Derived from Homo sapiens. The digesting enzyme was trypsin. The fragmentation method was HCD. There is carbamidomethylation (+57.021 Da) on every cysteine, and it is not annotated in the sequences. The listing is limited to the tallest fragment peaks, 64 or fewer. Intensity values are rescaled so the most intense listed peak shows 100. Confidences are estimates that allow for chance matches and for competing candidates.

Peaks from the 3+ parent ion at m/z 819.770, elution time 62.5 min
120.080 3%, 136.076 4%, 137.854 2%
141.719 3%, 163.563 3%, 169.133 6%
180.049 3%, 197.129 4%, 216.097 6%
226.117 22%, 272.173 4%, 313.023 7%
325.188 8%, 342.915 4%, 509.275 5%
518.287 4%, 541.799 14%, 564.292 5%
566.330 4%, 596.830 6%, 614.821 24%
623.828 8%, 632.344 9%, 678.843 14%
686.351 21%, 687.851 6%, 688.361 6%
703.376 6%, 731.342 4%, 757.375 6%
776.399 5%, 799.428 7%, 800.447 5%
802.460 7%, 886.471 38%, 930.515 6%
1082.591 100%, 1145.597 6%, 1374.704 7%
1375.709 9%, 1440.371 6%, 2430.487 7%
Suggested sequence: PQVQLHVQSQTQPVSLANTQPR picked at isotope +1, 0.90
Modified residues: none
Calculated mass: 2455.2932 Da
Share of listed intensity explained: 81%
Species: Homo sapiens
Observed mass: 2456.288 Da (M+1 peak)
Ion assignments:
* 169.133 = internal PV-CO
* 197.129 = internal PV
* 216.097 = internal QS
* 226.117 = b2+
* 272.173 = y2+
* 325.188 = b3+
* 509.275 = b9++
* 541.799 = y10++
* 564.292 = b10-H2O++
* 566.330 = b5+
* 596.830 = y11-H2O++
* 614.821 = b11-H2O++
* 623.828 = b11++
* 678.843 = b12-H2O++
* 686.351 = y6+
* 687.851 = b12++
* 703.376 = b6+
* 799.428 = y7+
* 802.460 = b7+
* 886.471 = y8+
* 930.515 = b8+
* 1082.591 = y10+
* 1145.597 = b10+
* 1374.704 = b12+
* 1375.709 = b12+ 13C